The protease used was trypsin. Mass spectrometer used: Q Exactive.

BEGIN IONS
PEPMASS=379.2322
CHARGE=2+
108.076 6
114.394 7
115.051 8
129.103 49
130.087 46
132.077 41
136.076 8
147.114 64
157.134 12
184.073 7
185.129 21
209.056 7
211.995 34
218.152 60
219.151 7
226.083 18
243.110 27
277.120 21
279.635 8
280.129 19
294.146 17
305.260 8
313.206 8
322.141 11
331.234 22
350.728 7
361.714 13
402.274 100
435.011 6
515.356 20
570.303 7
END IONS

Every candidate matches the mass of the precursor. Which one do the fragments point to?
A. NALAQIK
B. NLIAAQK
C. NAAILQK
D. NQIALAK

Selected: D, NQIALAK.

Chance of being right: 99%
Assigned peaks: y1+ = 147.114, y2+ = 218.152, y3+ = 331.234, y4+ = 402.274, y5+ = 515.356, b2+ = 243.110, y1-H2O+ = 129.103, y1-NH3+ = 130.087, b2-NH3+ = 226.083, IA-CO internal = 157.134, IA internal = 185.129